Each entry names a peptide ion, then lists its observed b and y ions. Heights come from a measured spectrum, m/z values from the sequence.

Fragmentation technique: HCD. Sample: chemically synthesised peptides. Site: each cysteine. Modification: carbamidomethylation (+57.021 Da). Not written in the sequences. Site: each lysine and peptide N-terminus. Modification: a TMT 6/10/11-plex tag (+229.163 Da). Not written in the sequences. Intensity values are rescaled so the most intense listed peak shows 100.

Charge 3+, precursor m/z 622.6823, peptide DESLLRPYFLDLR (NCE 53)
175.119 76 y1
288.203 100 y2
345.197 22 b1
403.230 1 y3
472.274 3 b6^2
474.240 25 b2
561.272 39 b3
602.332 1 b8^2
663.382 2 y5
674.356 17 b4
787.440 4 b5
923.499 2 y7

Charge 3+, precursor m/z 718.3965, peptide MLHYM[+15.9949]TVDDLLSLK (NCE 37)
306.180 33 b3^2
361.211 11 b1
376.276 84 y1
387.712 34 b4^2
461.230 50 b5^2
474.295 29 b2
489.360 36 y2
511.754 20 b6^2
561.288 4 b7^2
576.392 100 y3
611.354 63 b3
618.801 16 b8^2
676.315 66 b9^2
689.476 53 y4
732.857 6 b10^2
774.417 21 b4
802.560 16 y5
917.587 15 y6
921.452 5 b5
1032.614 24 y7
1131.682 6 y8
1232.730 4 y9

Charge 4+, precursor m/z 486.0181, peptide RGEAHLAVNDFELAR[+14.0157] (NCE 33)
189.135 13 y1
260.172 13 y2
260.815 4 b5^3
298.510 13 b6^3
322.190 22 b4^2
325.187 3 y5^2
355.212 3 b8^3
373.256 39 y3
390.719 92 b5^2
393.226 7 b9^3
431.568 25 b10^3
447.261 51 b6^2
482.780 100 b7^2
502.298 52 y4
532.314 21 b8^2
589.336 14 b9^2
643.372 2 b4
646.849 62 b10^2
649.367 21 y5
720.383 5 b11^2
764.394 14 y6
780.431 4 b5
784.905 3 b12^2
878.437 13 y7
977.505 2 y8

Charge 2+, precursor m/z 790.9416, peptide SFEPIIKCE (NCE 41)
308.091 6 y2
317.202 81 b1
446.262 9 y5^2
464.271 54 b2
593.313 100 b3
637.400 9 b7^2
665.349 52 y3
690.366 40 b4
717.415 2 b8^2
778.433 33 y4
803.450 43 b5
891.517 5 y5
916.534 15 b6
988.570 42 y6
1264.681 3 y8

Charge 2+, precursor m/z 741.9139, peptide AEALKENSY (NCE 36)
301.207 70 b1
430.250 90 b2
486.318 37 b5^2
501.287 100 b3
550.839 40 b6^2
607.861 77 b7^2
614.371 78 b4
651.377 53 b8^2
869.457 56 y5
982.541 40 y6
1053.578 49 y7
1182.620 45 y8

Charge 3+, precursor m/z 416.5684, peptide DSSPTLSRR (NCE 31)
175.119 55 y1
266.172 4 y4^2
331.220 3 y2
345.197 19 b1
365.222 18 y6^2
408.738 7 y7^2
418.252 14 y3
432.229 25 b2
452.254 44 y8^2
519.261 100 b3
531.336 11 y4
537.293 21 b8^2
632.384 9 y5
717.362 23 b5
729.437 6 y6
830.446 5 b6
917.478 3 b7

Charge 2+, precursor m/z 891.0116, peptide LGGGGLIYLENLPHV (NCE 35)
255.145 63 y2
343.254 14 b1
352.198 100 y3
400.276 4 b2
457.297 5 b3
465.282 3 y4
514.319 4 b4
571.340 13 b5
579.325 3 y5
684.424 45 b6
797.508 77 b7
960.572 47 b8
1073.656 16 b9
1202.698 16 b10
1316.741 25 b11
1429.825 9 b12

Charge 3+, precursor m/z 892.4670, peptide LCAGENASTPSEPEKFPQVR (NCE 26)
175.119 20 y1
343.254 40 b1
502.316 40 y6^2
615.364 100 y8^2
760.386 20 b5
771.927 80 y11^2
1133.546 20 b9

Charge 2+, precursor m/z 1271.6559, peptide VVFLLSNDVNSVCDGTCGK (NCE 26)
329.239 38 b1
376.276 13 y1
428.307 37 b2
433.297 11 y2
575.375 34 b3
593.328 11 y3
688.460 61 b4
751.397 100 y5
801.544 86 b5
866.424 10 y6
888.576 27 b6
1002.619 15 b7
1026.455 49 y7
1117.646 28 b8
1125.523 9 y8
1216.714 22 b9
1326.598 19 y10
1425.666 9 y11
1516.857 9 b12
1741.768 17 y14

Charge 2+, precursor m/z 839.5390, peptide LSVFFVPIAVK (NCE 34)
343.254 27 b1
376.276 39 y1
430.286 23 b2
475.344 18 y2
529.355 28 b3
546.381 22 y3
659.465 3 y4
676.423 36 b4
756.518 100 y5
823.492 51 b5
855.586 17 y6
922.560 65 b6
1002.655 14 y7
1132.697 4 b8
1149.723 15 y8
1203.734 5 b9
1248.792 4 y9
1302.802 4 b10
1335.824 10 y10

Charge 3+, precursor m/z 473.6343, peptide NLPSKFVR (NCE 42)
175.119 100 y1
274.187 10 y2
344.213 99 b1
421.256 12 y3
433.276 3 y5^2
457.297 78 b2
481.803 36 y6^2
499.824 82 b5^2
538.345 19 y7^2
554.350 3 b3
573.358 32 b6^2
641.382 8 b4
778.514 2 y4
865.546 4 y5
962.598 25 y6
1075.682 3 y7

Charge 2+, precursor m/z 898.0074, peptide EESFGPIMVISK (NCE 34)
359.213 53 b1
376.276 52 y1
463.308 100 y2
488.255 75 b2
575.287 62 b3
576.392 79 y3
675.460 50 y4
722.356 66 b4
779.377 73 b5
806.501 49 y5
876.430 11 b6
919.585 7 y6
989.514 41 b7
1016.638 44 y7
1073.659 51 y8
1120.555 37 b8
1219.623 37 b9
1307.760 14 y10
1332.707 18 b10
1419.739 4 b11
1436.802 5 y11

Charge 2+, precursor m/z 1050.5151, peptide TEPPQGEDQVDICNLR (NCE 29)
175.119 7 y1
288.203 3 y2
331.218 15 b1
460.260 100 b2
557.313 7 b3
562.277 3 y4
675.361 54 y5
772.362 2 y13^2
782.425 8 b5
790.388 5 y6
820.888 74 y14^2
968.489 6 b7
1017.515 28 y8
1083.516 29 b8
1132.542 6 y9
1211.574 3 b9
1261.584 3 y10
1310.643 6 b10
1318.606 7 y11
1425.670 33 b11
1446.664 2 y12
1538.754 5 b12
1543.717 10 y13
1640.770 75 y14
1769.812 6 y15
1925.911 2 b15